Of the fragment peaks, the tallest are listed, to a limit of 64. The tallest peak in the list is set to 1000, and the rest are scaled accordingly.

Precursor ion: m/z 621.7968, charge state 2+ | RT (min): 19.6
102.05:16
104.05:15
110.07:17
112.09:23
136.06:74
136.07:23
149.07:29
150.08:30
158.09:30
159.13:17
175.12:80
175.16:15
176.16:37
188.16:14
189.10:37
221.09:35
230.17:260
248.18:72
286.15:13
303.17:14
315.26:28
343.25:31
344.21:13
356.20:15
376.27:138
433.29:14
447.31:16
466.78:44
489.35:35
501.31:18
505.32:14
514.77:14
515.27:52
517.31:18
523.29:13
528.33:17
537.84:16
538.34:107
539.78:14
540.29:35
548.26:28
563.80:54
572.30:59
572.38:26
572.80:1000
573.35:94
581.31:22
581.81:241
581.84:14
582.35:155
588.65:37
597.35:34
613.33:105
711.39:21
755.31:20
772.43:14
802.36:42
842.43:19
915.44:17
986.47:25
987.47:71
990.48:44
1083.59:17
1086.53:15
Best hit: (tmt)-LGQS(ph)NMAGR
Certainty: 85%
Lower-ranked matches: another sequence or form (prob. 15%)
Modifications: a TMT 6/10/11-plex tag on the N-terminus and phosphorylation on S4 | Calculated mass: 1241.5791 Da | Error: -0.0 ppm | Bond coverage: 5 of 8 | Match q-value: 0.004 | Observed mass: 1241.579 Da | Peptide ends: one end was not made by the enzyme | Residues whose order the peaks leave open: G2-Q3, N5-M6, A7-G8
Assigned peaks:
| m/z | ion |
|---|---|
| 104.05 | Imm-M |
| 112.09 | Imm-R-NH3 |
| 158.09 | y(1)-NH3 |
| 175.12 | y(1) |
| 230.17 | whole tag |
| 286.15 | y(3)-NH3 |
| 303.17 | y(3) |
| 315.26 | a(1) |
| 343.25 | b(1) |
| 528.33 | b(3) |
| 548.26 | y(5) |
| 572.80 | precursor-H3PO4 2+ |
| 597.35 | b(4)-H3PO4 |
| 711.39 | b(5)-H3PO4 |
| 802.36 | y(8)-H3PO4 |
| 842.43 | b(6)-H3PO4 |

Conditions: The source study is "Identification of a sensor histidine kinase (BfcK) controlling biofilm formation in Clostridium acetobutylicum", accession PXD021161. Material from Clostridium acetobutylicum was analysed. Recorded for this sample: medium: P2 fermentation medium. Cleavage enzyme: trypsin. Fragmentation was carried out by HCD, with Q Exactive as the instrument.